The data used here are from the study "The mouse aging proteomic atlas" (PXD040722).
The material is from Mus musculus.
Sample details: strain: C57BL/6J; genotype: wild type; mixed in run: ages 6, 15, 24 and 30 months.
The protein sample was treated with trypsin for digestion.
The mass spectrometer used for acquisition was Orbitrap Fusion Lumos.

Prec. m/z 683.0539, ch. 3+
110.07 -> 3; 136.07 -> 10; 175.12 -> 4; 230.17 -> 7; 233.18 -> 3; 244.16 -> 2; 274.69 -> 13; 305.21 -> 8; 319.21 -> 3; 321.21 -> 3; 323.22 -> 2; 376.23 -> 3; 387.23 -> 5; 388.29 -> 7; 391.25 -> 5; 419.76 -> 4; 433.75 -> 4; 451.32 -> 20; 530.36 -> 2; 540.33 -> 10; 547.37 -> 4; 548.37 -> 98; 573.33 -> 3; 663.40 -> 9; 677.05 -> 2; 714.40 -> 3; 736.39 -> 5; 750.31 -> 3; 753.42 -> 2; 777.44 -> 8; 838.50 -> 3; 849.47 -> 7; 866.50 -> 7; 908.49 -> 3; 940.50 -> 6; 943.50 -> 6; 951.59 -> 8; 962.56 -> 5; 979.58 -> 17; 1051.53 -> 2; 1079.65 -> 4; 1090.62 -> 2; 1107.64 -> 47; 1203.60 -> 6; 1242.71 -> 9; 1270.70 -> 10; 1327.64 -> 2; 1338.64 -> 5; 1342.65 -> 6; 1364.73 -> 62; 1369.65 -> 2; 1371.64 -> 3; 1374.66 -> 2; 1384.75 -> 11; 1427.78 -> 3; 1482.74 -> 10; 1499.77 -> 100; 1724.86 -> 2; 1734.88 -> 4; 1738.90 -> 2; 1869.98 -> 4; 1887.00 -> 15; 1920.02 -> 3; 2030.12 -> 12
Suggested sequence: [TMTpro]-REYLLQYNDPK[TMTpro]
Match confidence: 99%
Calculated monoisotopic mass: 2046.1395 Da
Error: +0.2 ppm
Share of listed intensity explained: 67%
Bonds covered: 8 of 10
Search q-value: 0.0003
Taxon: Mus musculus
Precursor neutral mass: 2046.140 Da
Peak identities:
imm Y 136.07
y2++ 274.69
intact tag 305.21
b4++ 433.75
y1 451.32
y2-H2O 530.36
y2 548.37
b2-NH3 573.33
y3 663.40
prec-H2O+++ 677.05
b3-NH3 736.39
b3 753.42
y4 777.44
a4 838.50
b4-NH3 849.47
b4 866.50
y5 940.50
a5 951.59
b5-NH3 962.56
b5 979.58
y6-NH3 1051.53
a6 1079.65
b6-NH3 1090.62
b6 1107.64
a7 1242.71
b7 1270.70
b8 1384.75
b9-NH3 1482.74
b9 1499.77